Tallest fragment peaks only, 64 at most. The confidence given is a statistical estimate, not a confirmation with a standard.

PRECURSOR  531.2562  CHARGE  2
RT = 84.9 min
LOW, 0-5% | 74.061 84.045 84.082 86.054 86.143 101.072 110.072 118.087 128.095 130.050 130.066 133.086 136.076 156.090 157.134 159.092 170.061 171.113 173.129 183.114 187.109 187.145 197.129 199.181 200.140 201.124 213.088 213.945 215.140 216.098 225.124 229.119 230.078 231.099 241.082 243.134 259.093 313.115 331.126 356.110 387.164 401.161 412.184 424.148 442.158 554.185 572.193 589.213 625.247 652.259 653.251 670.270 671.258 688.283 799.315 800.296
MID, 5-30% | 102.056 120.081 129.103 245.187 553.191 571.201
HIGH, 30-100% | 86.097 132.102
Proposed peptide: EEDNTVELL (confident, 99%)
Modified residues: none | Theoretical neutral mass: 1060.4924 Da | Error: +5.1 ppm | Share of listed intensity explained: 72% | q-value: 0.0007 | Neutral mass: 1060.498 Da | Residues whose order the peaks leave open: D3-T5
Fragment assignments: 74.061 (imm T), 84.045 (imm E-H2O), 86.097 (imm L/I), 102.056 (a1), 132.102 (y1), 173.129 (internal TV-CO), 183.114 (internal TV-H2O), 201.124 (internal TV), 215.140 (internal EL-CO), 216.098 (internal NT), 225.124 (internal EL-H2O), 229.119 (internal VE), 230.078 (internal DN), 231.099 (a2), 241.082 (b2-H2O), 243.134 (internal EL), 245.187 (y2), 259.093 (b2), 313.115 (internal DNT-H2O), 331.126 (internal DNT), 356.110 (b3-H2O), 571.201 (b5-H2O), 589.213 (b5), 670.270 (b6-H2O), 671.258 (b6-NH3), 688.283 (b6), 799.315 (b7-H2O), 800.296 (b7-NH3)

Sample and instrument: The origin of the sample is Homo sapiens. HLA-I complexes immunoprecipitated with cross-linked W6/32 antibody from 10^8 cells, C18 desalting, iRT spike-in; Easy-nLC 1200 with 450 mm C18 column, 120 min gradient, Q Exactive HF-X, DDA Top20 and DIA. Sample details: strain: HAP1; material: cultured cells; extract: HLA class I immunopeptides (W6/32 immunoprecipitation). The peptides were measured without protease digestion. Fragmentation = HCD.